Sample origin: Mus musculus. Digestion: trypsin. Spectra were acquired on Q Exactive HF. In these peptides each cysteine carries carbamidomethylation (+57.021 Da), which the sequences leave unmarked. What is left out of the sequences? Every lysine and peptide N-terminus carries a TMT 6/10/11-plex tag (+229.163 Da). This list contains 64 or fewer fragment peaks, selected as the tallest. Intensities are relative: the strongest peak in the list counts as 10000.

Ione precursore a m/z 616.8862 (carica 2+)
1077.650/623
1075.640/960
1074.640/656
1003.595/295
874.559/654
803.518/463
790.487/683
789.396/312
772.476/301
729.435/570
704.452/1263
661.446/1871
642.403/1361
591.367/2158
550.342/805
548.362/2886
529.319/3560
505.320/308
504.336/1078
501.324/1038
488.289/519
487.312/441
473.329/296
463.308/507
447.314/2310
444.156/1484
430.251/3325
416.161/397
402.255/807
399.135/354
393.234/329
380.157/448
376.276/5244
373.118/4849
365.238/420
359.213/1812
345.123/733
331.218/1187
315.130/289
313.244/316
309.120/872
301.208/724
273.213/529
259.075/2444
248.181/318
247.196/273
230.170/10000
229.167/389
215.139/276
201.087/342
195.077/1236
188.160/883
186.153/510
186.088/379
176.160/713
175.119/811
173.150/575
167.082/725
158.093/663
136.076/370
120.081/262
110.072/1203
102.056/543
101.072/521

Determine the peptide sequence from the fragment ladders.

The 2+ precursor at m/z 616.8862 corresponds to a neutral mass of 1231.758 Da.

y-ion series, C-terminus onward, starting at 19.018 (water plus a proton):
y1 376.276: +357.258 = K(+229.16)
y2 504.336: +128.060 = Q
y3 591.367: +87.031 = S
y4 704.452: +113.085 = L/I
y5 803.518: +99.066 = V
y6 874.559: +71.041 = A
Beyond the last y ion, up to the whole peptide (MH+): 358.21 = E with the terminal +229.16

b series (read from the N-terminus; start 1.007, a proton):
b1 359.213: +358.206 = E with the terminal +229.16
b2 430.251: +71.038 = A
b3 529.319: +99.068 = V
b4 642.403: +113.084 = L/I
b5 729.435: +87.032 = S
Last b ion to MH+ minus water: 485.32 = maybe K(+229.16) + Q; order not shown

Peptide matched to the spectrum: EAVISQK, computed mass 1231.754 Da. The ladders do not distinguish L from I.

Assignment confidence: 90%
Competing matches: EAVLSQK (prob. 10%)
Ions assigned (best match): 376.28 y1+ +K, 504.34 y2+ +Q, 591.37 y3+ +S, 704.45 y4+ +I, 803.52 y5+ +V, 874.56 y6+ +A, 359.21 b1+ +E, 430.25 b2+ +A, 529.32 b3+ +V, 642.40 b4+ +I, 729.44 b5+ +S, 487.31 y2-NH3+, 331.22 a1+, 402.26 a2+, 501.32 a3+, 101.07 imm(Q), 102.06 imm(E), 230.17 intact tag